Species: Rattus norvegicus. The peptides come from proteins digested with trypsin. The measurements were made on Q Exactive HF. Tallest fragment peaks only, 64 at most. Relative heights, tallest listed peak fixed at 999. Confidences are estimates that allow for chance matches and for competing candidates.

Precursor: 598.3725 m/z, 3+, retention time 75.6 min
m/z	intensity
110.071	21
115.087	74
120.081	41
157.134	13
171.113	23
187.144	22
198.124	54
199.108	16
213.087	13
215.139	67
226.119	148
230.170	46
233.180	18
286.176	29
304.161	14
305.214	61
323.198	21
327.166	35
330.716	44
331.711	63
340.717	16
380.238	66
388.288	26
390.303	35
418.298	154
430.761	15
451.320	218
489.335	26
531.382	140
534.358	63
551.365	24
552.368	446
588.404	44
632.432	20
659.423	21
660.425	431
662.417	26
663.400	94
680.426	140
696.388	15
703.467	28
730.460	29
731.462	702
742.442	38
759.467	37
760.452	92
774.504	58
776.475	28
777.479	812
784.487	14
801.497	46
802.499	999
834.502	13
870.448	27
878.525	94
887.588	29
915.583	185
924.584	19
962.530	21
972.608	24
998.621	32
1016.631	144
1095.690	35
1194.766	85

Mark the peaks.
y1 +K(tmtpro): 451.320
y2 +T: 552.368
y3 +Q: 680.426
y3 2+: 340.717
y4 +P: 777.479
y5 +T: 878.525
b1 +(tmtpro)-L: 418.298
b2 +L: 531.382
b3 +E: 660.425
b4 +A: 731.462
b5 +A: 802.499
b6 +I: 915.583
b7 +T: 1016.631
y2-H2O: 534.358
y3-H2O: 662.417
y3-NH3: 663.400
y3-H2O 2+: 331.711
y4-H2O: 759.467
y4-NH3: 760.452
y4-H2O 2+: 380.238
y5-H2O 2+: 430.761
b5-H2O: 784.487
b7-H2O: 998.621
a1: 390.303
a3: 632.432
a4: 703.467
a5: 774.504
a6: 887.588
TP-CO internal: 171.113
IT-CO internal: 187.144
PQ-CO internal: 198.124
TP internal: 199.108
IT internal: 215.139
PQ internal: 226.119
AIT internal: 286.176
TPQ internal: 327.166
tag ion: 305.214

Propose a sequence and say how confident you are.
1. (tmtpro)-LLEAAITPQTK(tmtpro) (99%)

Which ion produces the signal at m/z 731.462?
m/z 731.462 corresponds to b4, i.e. the first 4 residues (LLEA), charge 1+.

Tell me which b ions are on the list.
b1, b2, b3, b4, b5, b6 and b7.